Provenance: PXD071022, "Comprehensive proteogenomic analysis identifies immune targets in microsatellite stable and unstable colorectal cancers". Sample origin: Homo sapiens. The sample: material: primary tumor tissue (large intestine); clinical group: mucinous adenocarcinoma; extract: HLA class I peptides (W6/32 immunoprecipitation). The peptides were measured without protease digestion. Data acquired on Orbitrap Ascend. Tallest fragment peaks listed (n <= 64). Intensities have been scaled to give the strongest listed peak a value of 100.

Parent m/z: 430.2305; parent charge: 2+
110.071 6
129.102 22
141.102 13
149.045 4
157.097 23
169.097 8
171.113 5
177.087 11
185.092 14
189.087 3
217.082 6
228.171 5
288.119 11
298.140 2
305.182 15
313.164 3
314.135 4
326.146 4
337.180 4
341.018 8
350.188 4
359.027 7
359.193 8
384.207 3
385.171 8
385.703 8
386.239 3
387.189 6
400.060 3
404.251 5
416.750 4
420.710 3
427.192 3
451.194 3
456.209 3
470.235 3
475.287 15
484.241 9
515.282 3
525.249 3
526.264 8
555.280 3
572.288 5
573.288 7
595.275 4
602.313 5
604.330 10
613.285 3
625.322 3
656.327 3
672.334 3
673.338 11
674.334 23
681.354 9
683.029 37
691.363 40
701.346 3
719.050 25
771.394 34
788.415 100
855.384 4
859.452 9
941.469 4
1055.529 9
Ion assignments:
141.102  a(2)+
157.097  internal PS-CO
169.097  b(2)+
171.113  internal AV
177.087  y(2)+
185.092  internal PS
189.087  internal SE-CO
217.082  internal SE
228.171  internal VK
288.119  internal SEA
305.182  y(3)+
314.135  internal PSE
337.180  y(7)-H2O++
385.171  b(4)+
385.703  b(8)++
386.239  y(4)-H2O+
387.189  internal SEAV
404.251  y(4)+
456.209  b(5)+
475.287  y(5)+
484.241  internal PSEAV
555.280  b(6)+
604.330  y(6)+
674.334  y(7)-NH3+
691.363  y(7)+
771.394  y(8)-NH3+
788.415  y(8)+
859.452  p+
Top candidate: APSEAVKSA
Confidence: 99%
Lower-ranked matches: none
Modified residues: none | Share of listed intensity explained: 62% | Bond coverage: 8 of 8 | Protein match: Nischarin (NISCH, Q9Y2I1) | Protein's organism: Homo sapiens | Neutral mass: 858.446 Da | Order not fixed by the main ion series: none